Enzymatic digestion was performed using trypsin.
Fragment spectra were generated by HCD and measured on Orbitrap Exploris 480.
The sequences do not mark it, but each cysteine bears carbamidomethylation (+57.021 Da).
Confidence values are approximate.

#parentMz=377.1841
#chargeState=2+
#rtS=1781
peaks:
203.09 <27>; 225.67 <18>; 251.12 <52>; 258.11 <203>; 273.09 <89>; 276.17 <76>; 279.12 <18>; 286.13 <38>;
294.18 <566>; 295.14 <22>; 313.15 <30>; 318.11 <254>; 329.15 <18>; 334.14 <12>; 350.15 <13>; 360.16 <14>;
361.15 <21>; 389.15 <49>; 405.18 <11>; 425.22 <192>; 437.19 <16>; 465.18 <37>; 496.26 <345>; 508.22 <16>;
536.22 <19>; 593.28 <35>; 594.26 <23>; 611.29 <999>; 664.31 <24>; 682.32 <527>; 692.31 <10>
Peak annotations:
mz,ion
294.18,y2
425.22,y3
496.26,y4
611.29,y5
682.32,y6
258.11,b3
329.15,b4
276.17,y2-H2O
593.28,y5-H2O
594.26,y5-NH3
664.31,y6-H2O
203.09,internal AM
251.12,internal MF-CO
279.12,internal MF
318.11,internal DAM
350.15,internal AMF
389.15,internal ADAM
465.18,internal DAMF
Sequence: AADAMFK
Est. probability: 99%
Also possible: none found
Modifications: none | Molecular formula: C33H52N8O10S | Calculated mass: 752.3527 Da | Intensity explained: 92% | Cleavages seen: 5 of 6 | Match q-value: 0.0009 | Precursor neutral mass: 752.354 Da | Residues the ladder does not order: F6-K7